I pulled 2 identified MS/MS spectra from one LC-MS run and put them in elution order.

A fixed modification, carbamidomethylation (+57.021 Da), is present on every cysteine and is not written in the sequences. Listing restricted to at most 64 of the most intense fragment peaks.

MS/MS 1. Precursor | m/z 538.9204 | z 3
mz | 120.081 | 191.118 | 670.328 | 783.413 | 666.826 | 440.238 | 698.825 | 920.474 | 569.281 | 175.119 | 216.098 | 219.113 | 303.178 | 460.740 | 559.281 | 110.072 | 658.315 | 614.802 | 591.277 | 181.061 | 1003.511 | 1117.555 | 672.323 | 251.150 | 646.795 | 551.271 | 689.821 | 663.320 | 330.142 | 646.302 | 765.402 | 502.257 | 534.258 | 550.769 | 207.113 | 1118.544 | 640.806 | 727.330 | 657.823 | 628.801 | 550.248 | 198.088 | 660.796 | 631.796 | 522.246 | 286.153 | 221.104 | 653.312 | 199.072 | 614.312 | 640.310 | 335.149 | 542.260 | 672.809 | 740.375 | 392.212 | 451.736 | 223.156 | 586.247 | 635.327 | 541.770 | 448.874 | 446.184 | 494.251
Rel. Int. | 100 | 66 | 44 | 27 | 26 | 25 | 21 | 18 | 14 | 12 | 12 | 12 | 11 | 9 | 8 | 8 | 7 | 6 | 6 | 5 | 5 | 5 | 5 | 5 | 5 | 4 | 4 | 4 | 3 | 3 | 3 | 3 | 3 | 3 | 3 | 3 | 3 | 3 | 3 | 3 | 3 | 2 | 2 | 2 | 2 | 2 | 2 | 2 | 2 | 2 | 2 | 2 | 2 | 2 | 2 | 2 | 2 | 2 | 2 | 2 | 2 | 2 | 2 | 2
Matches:
1. AFSQNM[Oxidation]HLTEHQR: 99%
PTMs: oxidation on M6; Neutral mass: 1613.739 Da
Assigned peaks: [(175.119, "y1 +R"), (303.178, "y2 +Q"), (440.238, "y3 +H"), (569.281, "y4 +E"), (670.328, "y5 +T"), (783.413, "y6 +L"), (392.212, "y6^2+"), (920.474, "y7 +H"), (460.740, "y7^2+"), (534.258, "y8^2+ +M[Oxidation]"), (591.277, "y9^2+ +N"), (698.825, "y11^2+ +SQ"), (219.113, "b2 +AF"), (286.153, "y2-NH3"), (551.271, "y4-H2O"), (765.402, "y6-H2O"), (451.736, "y7-H2O^2+"), (1003.511, "y8-CH4SO"), (502.257, "y8-CH4SO^2+"), (1117.555, "y9-CH4SO"), (559.281, "y9-CH4SO^2+"), (646.302, "y10-H2O^2+"), (646.795, "y10-NH3^2+"), (666.826, "y11-CH4SO^2+"), (689.821, "y11-H2O^2+"), (191.118, "a2"), (198.088, "int(SQ-H2O)"), (216.098, "int(SQ)"), (223.156, "int(HL-CO)"), (251.150, "int(HL)"), (330.142, "int(SQN)"), (110.072, "imm H"), (120.081, "imm F")]

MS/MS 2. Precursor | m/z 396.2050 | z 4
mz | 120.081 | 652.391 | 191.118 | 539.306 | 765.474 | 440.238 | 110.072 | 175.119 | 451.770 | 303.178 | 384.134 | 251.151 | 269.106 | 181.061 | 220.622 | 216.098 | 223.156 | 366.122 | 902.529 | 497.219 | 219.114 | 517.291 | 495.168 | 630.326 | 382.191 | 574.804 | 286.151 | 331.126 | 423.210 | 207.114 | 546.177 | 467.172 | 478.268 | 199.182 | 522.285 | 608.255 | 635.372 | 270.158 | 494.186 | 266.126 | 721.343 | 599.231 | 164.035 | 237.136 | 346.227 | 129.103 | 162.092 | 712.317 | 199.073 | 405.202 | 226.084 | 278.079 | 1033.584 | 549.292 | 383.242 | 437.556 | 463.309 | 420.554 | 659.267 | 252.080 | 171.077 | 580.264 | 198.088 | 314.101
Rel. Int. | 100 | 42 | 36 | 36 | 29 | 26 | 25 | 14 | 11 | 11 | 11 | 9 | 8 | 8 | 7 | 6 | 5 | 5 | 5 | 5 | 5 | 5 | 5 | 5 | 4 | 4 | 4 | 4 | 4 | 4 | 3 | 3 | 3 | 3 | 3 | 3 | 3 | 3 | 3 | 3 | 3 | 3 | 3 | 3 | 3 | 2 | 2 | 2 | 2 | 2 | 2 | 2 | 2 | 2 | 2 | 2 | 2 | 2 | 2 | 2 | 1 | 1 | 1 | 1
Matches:
1. AFSQN[Deamidated]MHLIVHQR: 95%
PTMs: deamidation on N5; Neutral mass: 1580.791 Da
Assigned peaks: [(175.119, "y1 +R"), (303.178, "y2 +Q"), (440.238, "y3 +H"), (220.622, "y3^2+"), (539.306, "y4 +V"), (270.158, "y4^2+"), (652.391, "y5 +I"), (765.474, "y6 +L"), (383.242, "y6^2+"), (902.529, "y7 +H"), (451.770, "y7^2+"), (1033.584, "y8 +M"), (517.291, "y8^2+"), (574.804, "y9^2+ +N[Deamidated]"), (219.114, "b2 +AF"), (286.151, "y2-NH3"), (423.210, "y3-NH3"), (630.326, "y10-NH3^2+"), (191.118, "a2"), (198.088, "int(SQ-H2O)"), (216.098, "int(SQ)"), (223.156, "int(HL-CO)"), (237.136, "int(VH)"), (251.151, "int(HL)"), (266.126, "int(HQ)"), (269.106, "int(MH)"), (331.126, "int(SQN[Deamidated])"), (382.191, "int(MHL)"), (384.134, "int(N[Deamidated]MH)"), (497.219, "int(N[Deamidated]MHL)"), (110.072, "imm H"), (120.081, "imm F")]

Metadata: Species sampled: Homo sapiens. Enzyme used for proteolysis: trypsin. Acquired with HCD fragmentation.